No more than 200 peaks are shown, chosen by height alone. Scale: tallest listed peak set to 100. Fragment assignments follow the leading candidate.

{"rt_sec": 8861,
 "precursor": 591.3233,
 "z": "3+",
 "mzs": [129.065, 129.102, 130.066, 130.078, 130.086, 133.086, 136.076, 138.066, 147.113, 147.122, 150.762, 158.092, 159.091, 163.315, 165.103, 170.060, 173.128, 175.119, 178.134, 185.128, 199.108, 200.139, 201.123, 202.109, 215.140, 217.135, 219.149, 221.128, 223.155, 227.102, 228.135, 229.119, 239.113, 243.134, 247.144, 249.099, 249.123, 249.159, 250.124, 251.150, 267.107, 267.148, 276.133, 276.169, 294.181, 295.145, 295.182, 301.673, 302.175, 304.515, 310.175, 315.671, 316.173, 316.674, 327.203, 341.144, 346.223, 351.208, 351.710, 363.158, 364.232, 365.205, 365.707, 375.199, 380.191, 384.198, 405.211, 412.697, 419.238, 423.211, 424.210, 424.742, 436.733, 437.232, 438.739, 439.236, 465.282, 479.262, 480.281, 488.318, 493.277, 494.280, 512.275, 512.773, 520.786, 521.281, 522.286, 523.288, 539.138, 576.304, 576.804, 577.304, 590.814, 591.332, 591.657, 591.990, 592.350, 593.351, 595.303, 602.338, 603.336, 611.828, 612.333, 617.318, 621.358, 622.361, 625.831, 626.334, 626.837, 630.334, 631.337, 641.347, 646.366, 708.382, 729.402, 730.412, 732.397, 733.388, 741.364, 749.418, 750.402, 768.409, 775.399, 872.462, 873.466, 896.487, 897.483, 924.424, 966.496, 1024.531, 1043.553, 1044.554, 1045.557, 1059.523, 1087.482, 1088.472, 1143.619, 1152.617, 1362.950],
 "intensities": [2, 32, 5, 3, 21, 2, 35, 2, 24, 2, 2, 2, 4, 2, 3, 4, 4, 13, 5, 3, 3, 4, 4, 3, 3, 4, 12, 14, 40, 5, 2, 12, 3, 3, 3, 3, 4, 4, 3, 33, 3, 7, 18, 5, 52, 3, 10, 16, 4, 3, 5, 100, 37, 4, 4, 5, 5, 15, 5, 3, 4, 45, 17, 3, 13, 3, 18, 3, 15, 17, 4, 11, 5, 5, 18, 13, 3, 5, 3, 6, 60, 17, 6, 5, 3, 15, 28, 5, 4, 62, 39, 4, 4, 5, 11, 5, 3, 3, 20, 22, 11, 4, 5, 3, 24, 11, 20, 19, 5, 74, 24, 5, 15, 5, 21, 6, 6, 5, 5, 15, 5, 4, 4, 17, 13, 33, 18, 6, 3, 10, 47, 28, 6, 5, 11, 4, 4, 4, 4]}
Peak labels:
147.113,y1
294.181,y2
522.286,y4
621.358,y5
749.418,y6
896.487,y7
1043.553,y8
251.150,b2
364.232,b3
493.277,b4
247.144,b4++
630.334,b5
315.671,b5++
729.402,b6
365.205,b6++
438.739,b7++
512.275,b8++
576.304,b9++
625.831,b10++
129.102,y1-H2O
130.086,y1-NH3
276.169,y2-H2O
405.211,y3-H2O
732.397,y6-NH3
346.223,b3-H2O
617.318,b10-NH3++
223.155,a2
465.282,a4
602.338,a5
200.139,int. QV-CO
201.123,int. VE-CO
215.140,int. LE-CO
228.135,int. QV
229.119,int. VE
239.113,int. EH-CO
243.134,int. LE
249.099,int. EH-H2O
267.107,int. EH
267.148,int. FF-CO
276.133,int. FQ
295.145,int. FF
327.203,int. QVV
380.191,int. LEH
479.262,int. LEHV
295.182,y2 isotope
316.173,b5++ isotope
316.674,b5++ 2nd isotope
365.707,b6++ isotope
439.236,b7++ isotope
494.280,b4 isotope
512.773,b8++ isotope
523.288,y4 isotope
576.804,b9++ isotope
577.304,b9++ 2nd isotope
603.336,a5 isotope
622.361,y5 isotope
626.334,b10++ isotope
626.837,b10++ 2nd isotope
631.337,b5 isotope
730.412,b6 isotope
897.483,y7 isotope
1044.554,y8 isotope
1045.557,y8 2nd isotope
Proposed sequence: HILEHVFFQVVEFK
Estimated probability: 0.99
Molecular formula: C87H126N20O20
Calculated monoisotopic mass: 1770.9457 Da
Cleavages seen: 11 of 13
Residues whose order the peaks leave open: H1-I2, V11-E12

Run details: Organism of origin: Homo sapiens. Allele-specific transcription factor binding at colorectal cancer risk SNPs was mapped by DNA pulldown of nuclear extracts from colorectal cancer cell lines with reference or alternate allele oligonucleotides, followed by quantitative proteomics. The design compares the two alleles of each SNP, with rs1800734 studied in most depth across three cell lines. Experimental condition: strain: LoVo. Peptides were generated by digestion with trypsin. Precursors were fragmented using HCD.